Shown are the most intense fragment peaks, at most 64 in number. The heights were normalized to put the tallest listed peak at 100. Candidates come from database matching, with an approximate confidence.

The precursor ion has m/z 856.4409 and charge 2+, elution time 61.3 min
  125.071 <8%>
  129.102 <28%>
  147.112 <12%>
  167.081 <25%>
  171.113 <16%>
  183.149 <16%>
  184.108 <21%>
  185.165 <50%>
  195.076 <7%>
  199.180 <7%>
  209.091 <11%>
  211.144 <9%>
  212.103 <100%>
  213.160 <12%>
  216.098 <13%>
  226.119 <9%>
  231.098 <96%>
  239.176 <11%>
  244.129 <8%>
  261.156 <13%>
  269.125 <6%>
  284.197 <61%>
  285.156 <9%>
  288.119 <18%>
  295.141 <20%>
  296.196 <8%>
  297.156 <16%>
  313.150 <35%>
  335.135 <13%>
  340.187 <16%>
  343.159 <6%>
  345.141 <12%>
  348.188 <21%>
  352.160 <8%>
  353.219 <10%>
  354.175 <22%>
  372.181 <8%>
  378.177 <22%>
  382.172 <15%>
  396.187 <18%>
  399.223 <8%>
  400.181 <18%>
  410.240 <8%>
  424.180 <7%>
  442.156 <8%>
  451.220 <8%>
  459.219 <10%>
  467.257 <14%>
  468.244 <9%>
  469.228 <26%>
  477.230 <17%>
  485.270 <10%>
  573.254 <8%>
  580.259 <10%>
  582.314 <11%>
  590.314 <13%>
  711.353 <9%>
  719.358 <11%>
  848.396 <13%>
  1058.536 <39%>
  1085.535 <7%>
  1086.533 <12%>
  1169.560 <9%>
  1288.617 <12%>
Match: IVPNTT[Formyl]PLEEIESNK, likely / IVPNT[Formyl]TPLEEIESNK, unlikely
Same sequence; the site is what is uncertain.
Source protein: GMP synthase [glutamine-hydrolyzing] subunit A (guaAA, Q58970) | Residues: 28-42
Fragment assignments under the best match: 147.112 [y1], 261.156 [y2], 348.188 [y3], 477.230 [y4], 590.314 [y5], 719.358 [y6], 848.396 [y7], 1058.536 [y9], 1288.617 [y11], 213.160 [b2], 129.102 [y1-H2O], 244.129 [y2-NH3], 459.219 [y4-H2O], 1169.560 [y10-H2O], 185.165 [a2], 295.141 [int. PNT-H2O], 313.150 [int. PNT], 340.187 [int. T[Formyl]PL], 345.141 [int. NTT[Formyl]], 469.228 [int. T[Formyl]PLE], 582.314 [int. PLEEI], 711.353 [int. PLEEIE]

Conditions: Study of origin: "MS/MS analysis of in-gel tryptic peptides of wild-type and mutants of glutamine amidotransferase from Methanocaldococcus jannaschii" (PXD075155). The sample comes from Methanocaldococcus jannaschii. Experimental condition: material: purified recombinant glutamine amidotransferase, in-gel tryptic peptides; genotype: D110N substitution. The proteins underwent trypsin digestion. Note that the instrument was Q Exactive HF.